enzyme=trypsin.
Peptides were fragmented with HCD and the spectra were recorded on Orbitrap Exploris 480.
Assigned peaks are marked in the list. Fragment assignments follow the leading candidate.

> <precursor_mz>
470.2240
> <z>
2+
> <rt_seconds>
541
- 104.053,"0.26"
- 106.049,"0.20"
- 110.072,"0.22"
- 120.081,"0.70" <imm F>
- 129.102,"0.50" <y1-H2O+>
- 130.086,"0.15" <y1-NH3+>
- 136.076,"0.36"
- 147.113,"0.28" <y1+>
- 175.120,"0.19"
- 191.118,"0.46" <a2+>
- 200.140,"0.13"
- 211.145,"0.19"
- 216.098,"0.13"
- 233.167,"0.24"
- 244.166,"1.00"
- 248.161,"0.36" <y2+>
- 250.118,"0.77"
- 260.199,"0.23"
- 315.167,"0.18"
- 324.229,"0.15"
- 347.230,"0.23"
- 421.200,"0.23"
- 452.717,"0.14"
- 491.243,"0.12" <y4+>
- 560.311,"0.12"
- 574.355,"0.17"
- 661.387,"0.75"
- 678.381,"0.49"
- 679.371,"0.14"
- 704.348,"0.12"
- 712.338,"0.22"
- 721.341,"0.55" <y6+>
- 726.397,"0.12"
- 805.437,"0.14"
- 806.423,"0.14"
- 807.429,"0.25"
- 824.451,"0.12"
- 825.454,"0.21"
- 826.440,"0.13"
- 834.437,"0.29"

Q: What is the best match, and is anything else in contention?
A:
- AFTENETK 98%